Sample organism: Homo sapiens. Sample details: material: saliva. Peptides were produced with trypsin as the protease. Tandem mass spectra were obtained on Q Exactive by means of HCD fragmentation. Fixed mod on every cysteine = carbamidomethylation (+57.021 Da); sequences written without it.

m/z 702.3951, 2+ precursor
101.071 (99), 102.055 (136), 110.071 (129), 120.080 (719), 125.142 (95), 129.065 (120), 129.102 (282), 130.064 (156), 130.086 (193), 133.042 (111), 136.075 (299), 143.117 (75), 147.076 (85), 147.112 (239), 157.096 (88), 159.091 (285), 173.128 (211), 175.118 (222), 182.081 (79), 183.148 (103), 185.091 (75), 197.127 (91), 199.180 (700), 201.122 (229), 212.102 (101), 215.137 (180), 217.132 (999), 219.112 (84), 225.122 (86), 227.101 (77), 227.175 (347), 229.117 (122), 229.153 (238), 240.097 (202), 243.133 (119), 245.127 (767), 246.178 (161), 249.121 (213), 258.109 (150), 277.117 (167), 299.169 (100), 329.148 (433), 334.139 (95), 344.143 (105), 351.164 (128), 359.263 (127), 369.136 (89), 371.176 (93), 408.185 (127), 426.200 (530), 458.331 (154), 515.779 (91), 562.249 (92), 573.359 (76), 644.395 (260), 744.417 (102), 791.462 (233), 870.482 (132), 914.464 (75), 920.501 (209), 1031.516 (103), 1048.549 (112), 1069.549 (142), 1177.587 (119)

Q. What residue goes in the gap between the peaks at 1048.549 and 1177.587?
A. The observed gap, 129.038, agrees with the residue mass of glutamate (E), 129.043.

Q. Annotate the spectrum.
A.
147.112 → y1+
246.178 → y2+
359.263 → y3+
458.331 → y4+
573.359 → y5+
644.395 → y6+
791.462 → y7+
920.501 → y8+
1048.549 → y9+
1177.587 → y10+
227.175 → b2+
129.102 → y1-H2O+
130.086 → y1-NH3+
229.153 → y2-NH3+
515.779 → y9-H2O++
199.180 → a2+
334.139 → internal FAD
101.071 → Imm-Q
102.055 → Imm-E
120.080 → Imm-F

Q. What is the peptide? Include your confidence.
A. LLEQEFADVIVK
Assignment confidence: firm, 99%